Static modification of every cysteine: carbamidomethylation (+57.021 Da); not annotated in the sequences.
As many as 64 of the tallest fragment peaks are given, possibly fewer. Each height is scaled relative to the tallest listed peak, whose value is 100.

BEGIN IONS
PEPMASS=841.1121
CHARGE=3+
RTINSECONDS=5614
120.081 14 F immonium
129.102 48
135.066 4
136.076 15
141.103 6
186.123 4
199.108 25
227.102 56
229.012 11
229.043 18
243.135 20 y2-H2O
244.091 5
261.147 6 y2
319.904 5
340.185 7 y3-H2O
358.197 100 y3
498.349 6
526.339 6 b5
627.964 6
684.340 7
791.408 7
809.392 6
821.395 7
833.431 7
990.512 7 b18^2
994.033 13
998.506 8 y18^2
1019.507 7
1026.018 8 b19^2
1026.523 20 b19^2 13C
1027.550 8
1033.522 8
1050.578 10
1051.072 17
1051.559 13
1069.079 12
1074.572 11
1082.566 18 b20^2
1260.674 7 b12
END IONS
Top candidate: KNLGIGKVSSFEEKM[+15.9949]ISDAIPEL (high, 90%)
Modified residues: oxidation on M15
Formula: C111H185N27O37S
Monoisotopic mass: 2520.3145 Da
Mass error: -0.0 ppm
Share of listed intensity explained: 39%
Source protein: Malate dehydrogenase, mitochondrial (MDH2, P40926)
Taxon: Homo sapiens
Precursor neutral mass: 2520.314 Da
Stretches of unproven order: K1-I5, G6-E12, E13-D18, E22-L23

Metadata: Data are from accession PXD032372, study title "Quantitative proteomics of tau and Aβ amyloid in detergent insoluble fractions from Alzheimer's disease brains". Sample source (organism): Homo sapiens. The sample: material: frontal cortex; clinical group: Alzheimer's disease. Cleavage enzyme: Lys-N. Setup: Orbitrap Eclipse, HCD.